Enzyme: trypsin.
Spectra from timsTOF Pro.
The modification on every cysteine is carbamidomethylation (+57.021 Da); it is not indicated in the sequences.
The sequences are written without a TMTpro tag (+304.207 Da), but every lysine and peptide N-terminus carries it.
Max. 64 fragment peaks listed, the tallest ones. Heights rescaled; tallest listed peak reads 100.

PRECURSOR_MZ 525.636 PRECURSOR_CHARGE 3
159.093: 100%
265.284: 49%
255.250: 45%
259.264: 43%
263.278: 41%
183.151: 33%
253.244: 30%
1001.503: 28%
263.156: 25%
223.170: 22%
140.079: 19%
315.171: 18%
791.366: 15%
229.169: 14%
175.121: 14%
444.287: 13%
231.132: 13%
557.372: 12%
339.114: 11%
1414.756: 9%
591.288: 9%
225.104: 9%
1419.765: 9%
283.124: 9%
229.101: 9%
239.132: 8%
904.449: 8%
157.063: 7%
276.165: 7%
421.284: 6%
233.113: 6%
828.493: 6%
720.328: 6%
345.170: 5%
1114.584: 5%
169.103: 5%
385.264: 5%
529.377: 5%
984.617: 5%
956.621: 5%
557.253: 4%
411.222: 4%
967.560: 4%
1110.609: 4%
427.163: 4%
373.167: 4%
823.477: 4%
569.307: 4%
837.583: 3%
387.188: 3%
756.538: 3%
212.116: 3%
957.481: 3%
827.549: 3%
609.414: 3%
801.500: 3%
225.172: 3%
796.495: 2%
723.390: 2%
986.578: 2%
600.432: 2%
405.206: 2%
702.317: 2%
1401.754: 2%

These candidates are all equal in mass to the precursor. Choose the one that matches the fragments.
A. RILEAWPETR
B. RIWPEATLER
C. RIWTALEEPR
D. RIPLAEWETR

D, RIPLAEWETR. For the b and y ions, the match counts are 6 for A, 4 for B, 3 for C and 10 for D.

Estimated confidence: firm, 99%
Matched peaks:
159.093  imm. W
175.121  y(1)
276.165  y(2)
405.206  y(3)
411.222  int(PLAE)
557.372  b(2)-NH3
591.288  y(4)
702.317  y(5)-H2O
720.328  y(5)
791.366  y(6)
904.449  y(7)
956.621  a(6)
984.617  b(6)
1001.503  y(8)
1114.584  y(9)